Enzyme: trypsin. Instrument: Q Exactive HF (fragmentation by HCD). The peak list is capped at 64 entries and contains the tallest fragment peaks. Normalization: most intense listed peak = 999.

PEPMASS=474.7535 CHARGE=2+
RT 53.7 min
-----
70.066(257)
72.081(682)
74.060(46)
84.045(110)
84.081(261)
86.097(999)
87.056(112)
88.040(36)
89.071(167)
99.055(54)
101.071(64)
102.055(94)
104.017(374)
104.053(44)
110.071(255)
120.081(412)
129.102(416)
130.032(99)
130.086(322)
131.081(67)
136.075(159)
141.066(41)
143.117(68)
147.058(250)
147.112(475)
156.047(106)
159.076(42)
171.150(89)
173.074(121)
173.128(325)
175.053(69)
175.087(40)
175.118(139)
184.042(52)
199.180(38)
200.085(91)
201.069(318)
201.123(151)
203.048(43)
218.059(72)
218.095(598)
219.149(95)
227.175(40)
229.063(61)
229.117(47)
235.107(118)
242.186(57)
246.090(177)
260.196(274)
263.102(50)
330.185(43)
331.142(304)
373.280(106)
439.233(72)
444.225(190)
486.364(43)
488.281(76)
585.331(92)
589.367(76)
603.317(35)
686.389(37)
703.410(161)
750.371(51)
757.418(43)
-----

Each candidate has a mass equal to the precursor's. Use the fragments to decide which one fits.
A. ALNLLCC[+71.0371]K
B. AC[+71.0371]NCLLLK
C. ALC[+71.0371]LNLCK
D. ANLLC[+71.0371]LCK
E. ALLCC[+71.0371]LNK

B

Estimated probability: 90%
Fragment matches: 84.081: imm. K-NH3 | 86.097: imm. L/I | 87.056: imm. N | 129.102: y1-H2O | 130.086: y1-NH3 | 147.112: y1 | 218.095: a2 | 242.186: y2-H2O | 246.090: b2 | 260.196: y2 | 330.185: int CLL | 331.142: int NCL | 373.280: y3 | 439.233: y7++ | 444.225: int NCLL | 486.364: y4 | 589.367: y5 | 686.389: y6-NH3 | 703.410: y6